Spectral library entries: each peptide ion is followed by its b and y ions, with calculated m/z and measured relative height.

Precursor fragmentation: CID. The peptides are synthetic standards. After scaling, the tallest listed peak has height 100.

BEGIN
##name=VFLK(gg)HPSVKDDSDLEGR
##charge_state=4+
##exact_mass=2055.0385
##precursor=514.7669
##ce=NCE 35
ProductMz      Int. assignment
-----------------------------
  232.140      3.00     y(2)+
  247.144      6.00     b(2)+
  361.183      4.00     y(3)+
  370.216      1.00    b(5)++
  422.572      1.00  b(10)+++
  439.881     20.00  y(12)+++
  453.694      2.00    y(8)++
  460.914      4.00  b(11)+++
  462.259      2.00    b(7)++
  474.267      4.00     y(4)+
  485.567      2.00  y(13)+++
  489.925      5.00  b(12)+++
  528.267      3.00  b(13)+++
  566.280     21.00  y(14)+++
  589.294      2.00     y(5)+
  603.974    100.00  y(15)+++
  608.976      2.00  b(15)+++
  610.791      1.00   y(11)++
  652.997     46.00  y(16)+++
  659.318      7.00   y(12)++
  676.326      3.00     y(6)+
  727.847      3.00   y(13)++
  739.425      5.00     b(5)+
  791.353      1.00     y(7)+
  791.897      2.00   b(13)++
  848.916      2.00   y(14)++
  906.380      1.00     y(8)+
END

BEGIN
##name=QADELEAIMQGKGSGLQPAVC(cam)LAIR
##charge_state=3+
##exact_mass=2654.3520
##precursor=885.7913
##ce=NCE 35
ProductMz      Int. assignment
-----------------------------
  288.203      1.00     y(2)+
  359.240      1.00     y(3)+
  444.173      1.00     b(4)+
  450.260     13.00    y(8)++
  472.324      2.00     y(4)+
  514.289      2.00    y(9)++
  557.257      2.00     b(5)+
  599.342      1.00   y(11)++
  632.355     12.00     y(5)+
  671.369      3.00   y(13)++
  686.299      4.00     b(6)+
  729.848      2.00   b(14)++
  731.423      9.00     y(6)+
  735.417      6.00   y(14)++
  757.336      8.00     b(7)+
  758.359      6.00   b(15)++
  763.927     18.01   y(15)++
  802.460      7.00     y(7)+
  814.901     12.00   b(16)++
  827.956     14.00   y(16)++
  870.420     32.01     b(8)+
  893.477      3.00   y(17)++
  899.513    100.00     y(8)+
  950.019     15.00   y(18)++
  962.975      1.00   b(19)++
  985.537     21.00   y(19)++
 1001.461      6.00     b(9)+
 1012.510      4.00   b(20)++
 1027.572     15.00     y(9)+
 1050.059     17.00   y(20)++
 1092.525      2.00   b(21)++
 1106.601     10.00   y(21)++
 1129.519      5.00    b(10)+
 1140.656      3.00    y(10)+
 1171.122      3.00   y(22)++
 1184.585      3.00   b(23)++
 1186.541      3.00    b(11)+
 1197.677      4.00    y(11)+
 1228.635     13.00   y(23)++
 1264.154      2.00   y(24)++
 1284.709      2.00    y(12)+
 1314.636      2.00    b(12)+
 1341.731      4.00    y(13)+
 1458.689      1.00    b(14)+
 1628.795      2.00    b(16)+
 1756.853      2.00    b(17)+
END

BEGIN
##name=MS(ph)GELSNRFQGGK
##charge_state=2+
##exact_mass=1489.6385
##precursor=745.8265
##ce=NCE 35
ProductMz      Int. assignment
-----------------------------
  261.156      5.00     y(3)+
  356.068      2.00     b(3)+
  389.214      4.00     y(4)+
  485.110      5.00     b(4)+
  503.775      5.00    y(9)++
  536.283      7.00     y(5)+
  596.807    100.00   y(11)++
  598.194      5.00     b(5)+
  615.752      3.00   b(10)++
  672.774      3.00   b(12)++
  680.306     14.00   y(12)++
  685.226      2.00     b(6)+
  799.269      1.00     b(7)+
  806.427      4.00     y(7)+
  893.459      8.00     y(8)+
  955.370      3.00     b(8)+
 1006.543      7.00     y(9)+
 1102.439      2.00     b(9)+
 1230.497      3.00    b(10)+
END

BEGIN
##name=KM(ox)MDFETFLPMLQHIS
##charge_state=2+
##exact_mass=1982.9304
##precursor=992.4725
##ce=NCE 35
ProductMz      Int. assignment
-----------------------------
  356.193      7.00     y(3)+
  407.178      1.00     b(3)+
  484.251      4.00     y(4)+
  522.205      8.00     b(4)+
  523.720      2.00    b(8)++
  580.262      1.00    b(9)++
  597.336      5.00     y(5)+
  628.788      2.00   b(10)++
  669.273      4.00     b(5)+
  694.308      2.00   b(11)++
  728.376      3.00     y(6)+
  731.874      2.00   y(12)++
  750.850      1.00   b(12)++
  789.387      2.00   y(13)++
  798.316     11.00     b(6)+
  814.880      4.00   b(13)++
  825.429    100.00     y(7)+
  854.907      3.00   y(14)++
  883.409     71.00   b(14)++
  899.364      8.00     b(7)+
  928.425      6.00   y(15)++
  938.513     30.00     y(8)+
  939.951     91.02   b(15)++
 1046.432     18.01     b(8)+
 1085.581     12.00     y(9)+
 1159.516     75.00     b(9)+
 1186.629     18.99    y(10)+
 1256.569      2.00    b(10)+
 1315.672      8.00    y(11)+
 1387.609      6.00    b(11)+
 1462.740     15.00    y(12)+
 1500.694     11.00    b(12)+
 1577.767      4.00    y(13)+
 1628.752     17.00    b(13)+
 1708.807      5.00    y(14)+
 1855.843      2.00    y(15)+
END

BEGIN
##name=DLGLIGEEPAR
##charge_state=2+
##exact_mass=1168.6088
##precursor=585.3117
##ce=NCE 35
ProductMz      Int. assignment
-----------------------------
  229.118      6.00     b(2)+
  286.140     20.00     b(3)+
  343.209     10.00     y(3)+
  386.203      2.00    y(7)++
  399.224     34.01     b(4)+
  442.745      2.00    y(8)++
  471.256      5.00    y(9)++
  472.251     15.00     y(4)+
  512.308     49.00     b(5)+
  527.798      9.00   y(10)++
  569.329      8.00     b(6)+
  601.294     10.00     y(5)+
  658.315    100.00     y(6)+
  698.372      6.00     b(7)+
  771.400     64.01     y(7)+
  827.415      8.00     b(8)+
  884.484      2.00     y(8)+
  941.505     10.00     y(9)+
  995.504      2.00    b(10)+
END

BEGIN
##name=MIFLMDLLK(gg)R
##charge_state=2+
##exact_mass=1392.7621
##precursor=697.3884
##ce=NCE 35
ProductMz      Int. assignment
-----------------------------
  245.132     21.00     b(2)+
  392.200     42.99     b(3)+
  417.257     56.98     y(2)+
  445.250      5.00    y(6)++
  501.792      3.00    y(7)++
  505.284     15.00     b(4)+
  530.341     50.00     y(3)+
  575.326    100.00    y(8)++
  610.333      4.00    b(9)++
  631.868     26.00    y(9)++
  636.325      6.00     b(5)+
  643.425     21.00     y(4)+
  751.352     20.00     b(6)+
  758.452     95.02     y(5)+
  864.436     28.00     b(7)+
  889.492     68.02     y(6)+
  977.520     16.00     b(8)+
 1002.576     27.00     y(7)+
 1149.645     62.01     y(8)+
 1219.658     27.00     b(9)+
END

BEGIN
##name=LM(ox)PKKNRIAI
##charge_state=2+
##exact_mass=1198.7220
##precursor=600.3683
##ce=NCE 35
ProductMz      Int. assignment
-----------------------------
  261.127      8.93     b(2)+
  421.782      3.57    y(7)++
  442.760      1.79    b(7)++
  470.309    100.00    y(8)++
  472.324      1.79     y(4)+
  499.302      3.57    b(8)++
  534.821     14.28    b(9)++
  543.826     14.28    y(9)++
  586.367      8.93     y(5)+
  714.462     21.42     y(6)+
  842.557      1.79     y(7)+
  939.610     75.00     y(8)+
END